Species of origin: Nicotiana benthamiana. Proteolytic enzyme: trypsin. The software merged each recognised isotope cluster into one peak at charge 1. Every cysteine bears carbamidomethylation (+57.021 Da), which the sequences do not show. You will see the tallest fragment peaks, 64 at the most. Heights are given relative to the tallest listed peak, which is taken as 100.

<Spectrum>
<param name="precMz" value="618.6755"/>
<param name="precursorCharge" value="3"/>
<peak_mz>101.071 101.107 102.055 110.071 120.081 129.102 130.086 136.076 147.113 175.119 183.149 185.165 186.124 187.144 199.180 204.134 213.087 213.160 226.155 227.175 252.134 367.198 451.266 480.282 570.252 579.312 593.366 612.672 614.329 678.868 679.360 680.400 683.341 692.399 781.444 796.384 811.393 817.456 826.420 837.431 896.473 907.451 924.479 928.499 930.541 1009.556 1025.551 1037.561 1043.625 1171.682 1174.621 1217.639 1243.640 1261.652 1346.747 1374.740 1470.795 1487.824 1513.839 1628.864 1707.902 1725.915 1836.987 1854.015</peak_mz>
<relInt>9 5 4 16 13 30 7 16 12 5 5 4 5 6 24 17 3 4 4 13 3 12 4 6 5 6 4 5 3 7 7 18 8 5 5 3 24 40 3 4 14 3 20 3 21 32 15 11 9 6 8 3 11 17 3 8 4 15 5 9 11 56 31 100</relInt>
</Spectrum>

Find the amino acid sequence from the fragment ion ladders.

The uncharged mass of the precursor at m/z 618.6755 (3+) is 1853.005 Da.

y series, reading in from the C-terminus, initial value water plus a proton (19.018):
y1 147.113: +128.095 = K
y2 204.134: +57.021 = G
y3 367.198: +163.064 = Y
y4 480.282: +113.084 = L/I
y5 593.366: +113.084 = L/I
y6 680.400: +87.034 = S
y7 817.456: +137.056 = H
y8 930.541: +113.085 = L/I
y9 1043.625: +113.084 = L/I
y10 1171.682: +128.057 = Q
y(n) 1513.839: +342.157 = a gap of unknown composition
y(n) 1628.864: +115.025 = D
y(n) 1725.915: +97.051 = P
End of the y ladder to MH+: 128.10 = K

For the b series, read from the N-terminus and start from a proton (1.007):
b2 226.155: +225.148 = a gap (could be K + P, in either order)
b(n) 570.252: +344.097 = a gap of unknown composition
b(n) 683.341: +113.089 = L/I
b(n) 811.393: +128.052 = Q
b(n) 924.479: +113.086 = L/I
b(n) 1037.561: +113.082 = L/I
b(n) 1174.621: +137.060 = H
b(n) 1261.652: +87.031 = S
b(n) 1374.740: +113.088 = L/I
b(n) 1487.824: +113.084 = L/I
b(n) 1707.902: +220.078 = a gap (could be G + Y, in either order)
Remaining mass between the last b ion and MH+ - H2O: 128.10 = K

Between the cleavages of b 570.252 and y 1513.839, by the precursor mass: 229.07 = a gap (could be D + N, in either order)

The steps fix KPD<gap 229.07>LQLLHSLLYGK, where a mass stands for residues that they leave open. L stands for leucine or isoleucine, which have the same mass.

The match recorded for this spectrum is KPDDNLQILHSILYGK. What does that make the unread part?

229.07 Da is DN, whose residues add up to 229.070.
Total: 1853.005 Da calculated, 1853.005 Da from the precursor.

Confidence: firm
Peak assignments: 147.113 = y1, 204.134 = y2, 367.198 = y3, 480.282 = y4, 593.366 = y5, 680.400 = y6, 817.456 = y7, 930.541 = y8, 1043.625 = y9, 1171.682 = y10, 1513.839 = y13, 1628.864 = y14, 1725.915 = y15, 226.155 = b2, 570.252 = b5, 683.341 = b6, 811.393 = b7, 924.479 = b8, 1037.561 = b9, 1174.621 = b10, 1261.652 = b11, 1374.740 = b12, 1487.824 = b13, 1707.902 = b15, 129.102 = y1-H2O, 130.086 = y1-NH3, 186.124 = y2-H2O, 907.451 = b8-NH3, 1243.640 = b11-H2O, 678.868 = b12-H2O^2, 679.360 = b12-NH3^2, 1470.795 = b13-NH3, 101.107 = a1, 1346.747 = a12, 612.672 = precursor-H2O^3, 1854.015 = precursor, 199.180 = int IL-CO, 213.087 = int PD, 227.175 = int IL, 451.266 = int ILHS, 101.071 = Imm-Q, 110.071 = Imm-H, 136.076 = Imm-Y